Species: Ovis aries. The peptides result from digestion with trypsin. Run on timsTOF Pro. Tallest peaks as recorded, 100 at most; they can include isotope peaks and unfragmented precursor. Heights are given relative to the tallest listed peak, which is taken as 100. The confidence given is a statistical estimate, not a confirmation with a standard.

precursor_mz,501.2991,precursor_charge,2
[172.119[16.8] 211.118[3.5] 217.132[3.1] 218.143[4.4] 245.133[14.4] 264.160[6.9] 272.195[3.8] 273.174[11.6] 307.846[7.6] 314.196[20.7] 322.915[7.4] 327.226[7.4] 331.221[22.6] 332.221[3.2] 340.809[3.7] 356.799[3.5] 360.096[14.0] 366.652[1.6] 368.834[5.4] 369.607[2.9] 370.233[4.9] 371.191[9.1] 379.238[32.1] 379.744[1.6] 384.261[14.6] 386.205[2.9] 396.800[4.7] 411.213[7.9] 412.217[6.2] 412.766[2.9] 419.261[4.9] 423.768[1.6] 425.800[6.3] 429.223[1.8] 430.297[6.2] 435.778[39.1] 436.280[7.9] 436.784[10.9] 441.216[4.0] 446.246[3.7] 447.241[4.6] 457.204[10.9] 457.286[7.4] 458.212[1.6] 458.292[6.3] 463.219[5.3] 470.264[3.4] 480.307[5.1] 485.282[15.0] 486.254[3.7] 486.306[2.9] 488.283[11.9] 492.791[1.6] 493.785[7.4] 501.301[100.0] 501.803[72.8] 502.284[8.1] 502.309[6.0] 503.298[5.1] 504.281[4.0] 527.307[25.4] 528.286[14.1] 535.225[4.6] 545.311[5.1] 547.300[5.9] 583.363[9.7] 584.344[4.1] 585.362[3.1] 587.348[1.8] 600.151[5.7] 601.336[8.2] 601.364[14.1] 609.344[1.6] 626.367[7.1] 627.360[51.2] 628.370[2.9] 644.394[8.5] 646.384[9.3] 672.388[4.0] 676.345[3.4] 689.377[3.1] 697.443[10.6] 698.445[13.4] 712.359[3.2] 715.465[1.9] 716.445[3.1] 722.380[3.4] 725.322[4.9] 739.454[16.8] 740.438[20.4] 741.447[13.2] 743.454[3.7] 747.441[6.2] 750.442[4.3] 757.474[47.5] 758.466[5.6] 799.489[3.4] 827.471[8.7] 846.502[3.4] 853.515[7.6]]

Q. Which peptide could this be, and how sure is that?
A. MILVVDRR
Conf.: very high
Alternatives: none found

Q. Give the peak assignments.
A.
- b2, 245.133
- y4-H2O++, 264.160
- y2-NH3, 314.196
- y2, 331.221
- y6-H2O++, 370.233
- y6++, 379.238
- y3-NH3, 429.223
- y7++, 435.778
- y7++ iso1, 436.280
- y3, 446.246
- b4, 457.286
- precursor-NH3++, 492.791
- precursor++, 501.301
- precursor++ iso1, 501.803
- precursor++ iso2, 502.309
- y4-H2O, 527.307
- y4-NH3, 528.286
- y4, 545.311
- y5-H2O, 626.367
- y5-NH3, 627.360
- y5, 644.394
- y6-H2O, 739.454
- y6-NH3, 740.438
- y6-NH3 iso1, 741.447
- y6, 757.474
- a7, 799.489
- b7, 827.471
- y7-NH3, 853.515

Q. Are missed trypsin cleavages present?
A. Total missed: 1 (after R7).